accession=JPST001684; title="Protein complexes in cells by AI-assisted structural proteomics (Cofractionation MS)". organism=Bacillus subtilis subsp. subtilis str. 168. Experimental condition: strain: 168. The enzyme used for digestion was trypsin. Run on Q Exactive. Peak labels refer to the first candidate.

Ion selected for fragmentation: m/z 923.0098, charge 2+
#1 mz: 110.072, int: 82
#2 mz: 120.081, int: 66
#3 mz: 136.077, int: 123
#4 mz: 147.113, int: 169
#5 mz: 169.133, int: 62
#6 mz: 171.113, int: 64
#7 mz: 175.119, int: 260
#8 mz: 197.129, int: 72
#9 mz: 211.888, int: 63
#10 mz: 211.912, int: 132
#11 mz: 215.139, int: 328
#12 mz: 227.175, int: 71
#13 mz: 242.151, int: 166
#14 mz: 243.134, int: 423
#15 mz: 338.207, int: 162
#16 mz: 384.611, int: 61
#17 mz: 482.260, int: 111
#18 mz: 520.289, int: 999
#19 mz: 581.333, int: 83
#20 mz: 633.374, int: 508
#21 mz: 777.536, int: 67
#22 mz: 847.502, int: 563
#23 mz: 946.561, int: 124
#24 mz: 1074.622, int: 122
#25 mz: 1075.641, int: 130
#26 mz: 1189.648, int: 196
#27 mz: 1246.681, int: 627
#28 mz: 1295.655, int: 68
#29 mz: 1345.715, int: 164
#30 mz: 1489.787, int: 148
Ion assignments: 175.12 = y1; 520.29 = y4; 633.37 = y5; 847.50 = y7; 946.56 = y8; 1074.62 = y9; 1189.65 = y10; 1246.68 = y11; 1489.79 = y14; 243.13 = b2; 338.21 = b3-H2O; 482.26 = b5-H2O; 581.33 = b6-H2O; 215.14 = a2; 171.11 = LG internal; 227.18 = LL internal; 120.08 = immonium F
Likeliest peptide: ELLGSVGDQVTILPTFR
Conf.: tentative
Also possible: ELIGSVGDQVTILPTFR - tentative
Neutral mass: 1844.005 Da